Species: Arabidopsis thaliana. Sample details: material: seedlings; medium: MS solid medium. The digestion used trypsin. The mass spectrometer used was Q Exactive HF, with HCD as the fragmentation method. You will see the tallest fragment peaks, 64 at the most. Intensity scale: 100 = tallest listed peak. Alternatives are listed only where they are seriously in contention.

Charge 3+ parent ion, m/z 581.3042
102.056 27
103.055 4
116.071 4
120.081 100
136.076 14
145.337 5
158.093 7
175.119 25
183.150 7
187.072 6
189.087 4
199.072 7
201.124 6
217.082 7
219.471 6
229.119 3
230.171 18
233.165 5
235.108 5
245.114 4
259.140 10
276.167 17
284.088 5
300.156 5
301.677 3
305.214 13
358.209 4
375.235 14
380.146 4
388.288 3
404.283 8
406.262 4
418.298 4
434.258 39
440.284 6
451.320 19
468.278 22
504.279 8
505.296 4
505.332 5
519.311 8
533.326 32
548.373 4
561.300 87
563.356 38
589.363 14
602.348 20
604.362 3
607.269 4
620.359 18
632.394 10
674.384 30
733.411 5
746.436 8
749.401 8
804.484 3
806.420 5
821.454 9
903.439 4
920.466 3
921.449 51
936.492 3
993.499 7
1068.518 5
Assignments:
102.056 imm E
120.081 imm F
158.093 y1-17
175.119 y1
187.072 internal EG
189.087 internal SE-28
199.072 internal SE-18
201.124 internal VT
217.082 internal SE
229.119 internal EV
259.140 y2-17
276.167 y2
300.156 internal LGE
305.214 tag ion
358.209 y3-17
375.235 y3
406.262 a1
434.258 b1
504.279 y4
505.332 a2
533.326 b2
561.300 y5
602.348 b3-18
620.359 b3
674.384 y6
749.401 b4
806.420 b5
821.454 y7
903.439 b6-18
921.449 b6
993.499 y9
1068.518 b7
Best match: [+304.2071]-EVSEGDFLGEVTR - confident, 99%
PTMs: a TMTpro tag on the N-terminus | Formula: C69[13C]7H121N17[15N]2O27 | Theoretical neutral mass: 1740.8855 Da | Backbone bonds with an ion: 12 of 12 | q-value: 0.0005 | Neutral mass: 1740.891 Da